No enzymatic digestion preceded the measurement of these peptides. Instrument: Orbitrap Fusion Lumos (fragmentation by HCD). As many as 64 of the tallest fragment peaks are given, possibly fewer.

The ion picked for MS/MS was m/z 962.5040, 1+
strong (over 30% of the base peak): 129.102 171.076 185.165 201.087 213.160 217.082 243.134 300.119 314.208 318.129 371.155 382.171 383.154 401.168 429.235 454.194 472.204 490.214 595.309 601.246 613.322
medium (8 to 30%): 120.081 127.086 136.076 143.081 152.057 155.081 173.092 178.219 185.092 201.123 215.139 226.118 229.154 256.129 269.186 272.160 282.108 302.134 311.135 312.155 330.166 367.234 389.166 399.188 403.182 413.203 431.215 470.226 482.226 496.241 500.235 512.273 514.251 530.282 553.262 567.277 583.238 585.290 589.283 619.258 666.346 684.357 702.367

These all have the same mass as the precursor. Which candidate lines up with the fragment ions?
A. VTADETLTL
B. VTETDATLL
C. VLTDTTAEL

Answer: C

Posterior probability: 98%
Fragment ions: 185.17 = a2 | 213.16 = b2 | 243.13 = y2-H2O | 314.21 = b3 | 429.24 = b4 | 512.27 = b5-H2O | 530.28 = b5 | 613.32 = b6-H2O | 684.36 = b7-H2O | 702.37 = b7